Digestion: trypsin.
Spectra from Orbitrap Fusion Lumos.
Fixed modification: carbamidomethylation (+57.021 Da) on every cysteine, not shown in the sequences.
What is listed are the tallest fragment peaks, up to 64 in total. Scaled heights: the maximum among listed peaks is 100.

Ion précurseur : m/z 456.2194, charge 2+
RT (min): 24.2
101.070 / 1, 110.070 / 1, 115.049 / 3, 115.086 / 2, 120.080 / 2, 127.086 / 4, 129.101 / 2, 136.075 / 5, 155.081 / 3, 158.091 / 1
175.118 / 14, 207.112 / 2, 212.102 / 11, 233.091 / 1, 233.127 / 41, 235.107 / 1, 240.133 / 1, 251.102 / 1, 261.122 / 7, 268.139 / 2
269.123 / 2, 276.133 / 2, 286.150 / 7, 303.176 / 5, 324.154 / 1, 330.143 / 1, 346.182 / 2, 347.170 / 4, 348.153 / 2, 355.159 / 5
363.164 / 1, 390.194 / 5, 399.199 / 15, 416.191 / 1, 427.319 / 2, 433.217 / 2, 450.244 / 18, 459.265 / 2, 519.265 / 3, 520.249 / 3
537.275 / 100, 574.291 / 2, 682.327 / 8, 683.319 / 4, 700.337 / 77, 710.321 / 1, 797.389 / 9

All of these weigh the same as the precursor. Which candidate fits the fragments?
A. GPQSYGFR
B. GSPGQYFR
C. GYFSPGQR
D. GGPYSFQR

D

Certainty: firm
Labelled peaks: 101.07: immonium Q | 115.05: b2 | 120.08: immonium F | 127.09: int(GP-28) | 136.08: immonium Y | 155.08: int(GP) | 158.09: y1-17 | 175.12: y1 | 207.11: int(SF-28) | 212.10: b3 | 233.09: int(YS-18) | 233.13: int(PY-28) | 235.11: int(SF) | 251.10: int(YS) | 261.12: int(PY) | 276.13: int(FQ) | 286.15: y2-17 | 303.18: y2 | 330.14: int(PYS-18) | 348.15: int(PYS) | 363.16: int(SFQ) | 390.19: y6-18(2+) | 399.20: y6(2+) | 433.22: y3-17 | 450.24: y3 | 519.27: y4-18 | 520.25: y4-17 | 537.28: y4 | 682.33: y5-18 | 700.34: y5 | 797.39: y6